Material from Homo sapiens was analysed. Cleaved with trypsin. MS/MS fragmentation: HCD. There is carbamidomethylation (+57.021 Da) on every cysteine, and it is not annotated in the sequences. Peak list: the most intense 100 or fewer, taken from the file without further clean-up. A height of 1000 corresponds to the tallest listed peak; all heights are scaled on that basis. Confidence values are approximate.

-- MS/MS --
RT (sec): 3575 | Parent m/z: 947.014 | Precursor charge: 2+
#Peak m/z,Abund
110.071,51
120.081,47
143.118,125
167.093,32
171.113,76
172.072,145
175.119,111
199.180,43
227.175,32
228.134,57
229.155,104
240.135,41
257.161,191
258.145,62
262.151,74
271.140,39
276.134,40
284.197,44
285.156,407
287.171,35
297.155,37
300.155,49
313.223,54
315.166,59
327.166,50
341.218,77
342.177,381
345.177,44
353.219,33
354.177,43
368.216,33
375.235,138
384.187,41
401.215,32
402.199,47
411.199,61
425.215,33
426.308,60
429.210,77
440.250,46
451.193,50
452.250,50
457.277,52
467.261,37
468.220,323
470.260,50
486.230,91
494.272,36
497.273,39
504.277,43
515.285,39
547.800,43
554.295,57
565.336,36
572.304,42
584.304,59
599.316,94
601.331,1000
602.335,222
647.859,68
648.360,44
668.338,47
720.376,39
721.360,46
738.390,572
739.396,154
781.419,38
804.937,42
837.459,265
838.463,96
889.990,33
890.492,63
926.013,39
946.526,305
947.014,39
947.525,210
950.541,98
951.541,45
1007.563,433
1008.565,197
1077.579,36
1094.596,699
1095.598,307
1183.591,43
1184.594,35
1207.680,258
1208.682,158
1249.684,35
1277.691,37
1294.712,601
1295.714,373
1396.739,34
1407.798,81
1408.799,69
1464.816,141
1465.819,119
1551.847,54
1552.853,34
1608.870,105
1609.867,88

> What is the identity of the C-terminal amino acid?
Residue: arginine (R).

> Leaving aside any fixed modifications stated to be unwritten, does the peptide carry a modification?
Yes, list carbamylation on the N-terminus.

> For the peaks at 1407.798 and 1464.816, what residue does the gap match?
Gap 57.018: glycine (G), residue mass 57.021.

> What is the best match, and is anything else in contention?
(carb)-AGLGSGLSLSGLVHPELSR
Confidence: very strong
Next best: none

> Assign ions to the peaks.
175.119 (y1 +R), 262.151 (y2 +S), 375.235 (y3 +L), 504.277 (y4 +E), 601.331 (y5 +P), 738.390 (y6 +H), 837.459 (y7 +V), 950.541 (y8 +L), 1007.563 (y9 +G), 1094.596 (y10 +S), 547.800 (y10^2), 1207.680 (y11 +L), 1294.712 (y12 +S), 647.859 (y12^2), 1407.798 (y13 +L), 1464.816 (y14 +G), 1551.847 (y15 +S), 1608.870 (y16 +G), 804.937 (y16^2), 889.990 (y18^2 +GL), 172.072 (b2 +(carb)-AG), 285.156 (b3 +L), 342.177 (b4 +G), 429.210 (b5 +S), 486.230 (b6 +G), 599.316 (b7 +L), 584.304 (y5-NH3), 720.376 (y6-H2O), 721.360 (y6-NH3), 1277.691 (y12-NH3), 411.199 (b5-H2O), 468.220 (b6-H2O), 668.338 (b8-H2O), 781.419 (b9-H2O), 257.161 (a3), 401.215 (a5), 947.014 (precursor^2), 143.118 (int(GL-CO)), 171.113 (int(GL)), 228.134 (int(GLG)), 240.135 (int(LGS-H2O)), 258.145 (int(LGS)), 315.166 (int(GLGS)), 345.177 (int(SGLS)), 110.071 (imm H), 602.335 (y5 isotope), 648.360 (y12^2 isotope), 739.396 (y6 isotope), 838.463 (y7 isotope), 890.492 (y18^2 isotope), 951.541 (y8 isotope), 1008.565 (y9 isotope), 1095.598 (y10 isotope), 1208.682 (y11 isotope), 1295.714 (y12 isotope), 1408.799 (y13 isotope), 1465.819 (y14 isotope), 1552.853 (y15 isotope), 1609.867 (y16 isotope)

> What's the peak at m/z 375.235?
The peak at m/z 375.235 is y3: the last 3 residues (LSR), charge 1+.